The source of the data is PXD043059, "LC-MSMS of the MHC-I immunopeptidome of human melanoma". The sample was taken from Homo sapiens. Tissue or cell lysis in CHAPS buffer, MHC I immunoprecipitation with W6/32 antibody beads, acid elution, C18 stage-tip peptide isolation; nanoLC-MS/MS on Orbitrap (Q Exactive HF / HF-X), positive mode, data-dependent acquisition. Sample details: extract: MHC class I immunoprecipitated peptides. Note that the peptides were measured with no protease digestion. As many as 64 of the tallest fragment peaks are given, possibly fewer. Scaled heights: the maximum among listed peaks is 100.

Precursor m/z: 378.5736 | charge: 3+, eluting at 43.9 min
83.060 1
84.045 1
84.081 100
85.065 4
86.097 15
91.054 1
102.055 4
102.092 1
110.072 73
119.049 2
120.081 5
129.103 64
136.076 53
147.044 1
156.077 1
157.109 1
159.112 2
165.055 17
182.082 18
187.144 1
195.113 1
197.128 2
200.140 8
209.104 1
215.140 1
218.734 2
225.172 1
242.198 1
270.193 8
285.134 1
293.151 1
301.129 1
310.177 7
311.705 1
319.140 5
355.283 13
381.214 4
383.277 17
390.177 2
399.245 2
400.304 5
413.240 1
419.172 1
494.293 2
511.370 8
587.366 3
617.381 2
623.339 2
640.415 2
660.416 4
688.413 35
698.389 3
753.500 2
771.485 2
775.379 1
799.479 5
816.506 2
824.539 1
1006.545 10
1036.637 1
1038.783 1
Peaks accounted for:
| m/z | ion |
|---|---|
| 84.081 | imm(K-17) |
| 136.076 | imm(Y) |
| 182.082 | y1 |
| 383.277 | b3 |
| 86.097 | imm(L/I) |
| 355.283 | a3 |
| 270.193 | b2 |
| 511.370 | b4 |
| 310.177 | y2 |
| 102.055 | imm(E) |
| 381.214 | y3 |
| 494.293 | y4 |
| 623.339 | y5 |
| 640.415 | b5 |
| 753.500 | b6 |
| 824.539 | b7 |
| 293.151 | y2-17 |
| 84.045 | imm(E-18) |
| 242.198 | a2 |
| 311.705 | b5-18(2+) |
Interpretation: RLIKELAKY - confident
Elemental formula: C53H92N14O13 | Calculated mass: 1132.6968 Da | Precursor mass error: +1.9 ppm | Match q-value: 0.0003 | From protein: Diamine acetyltransferase 1 (SAT1, P21673) | Position in protein: 19-27 | Species: Homo sapiens | Observed mass: 1132.699 Da | Residues whose order the peaks leave open: R1-L2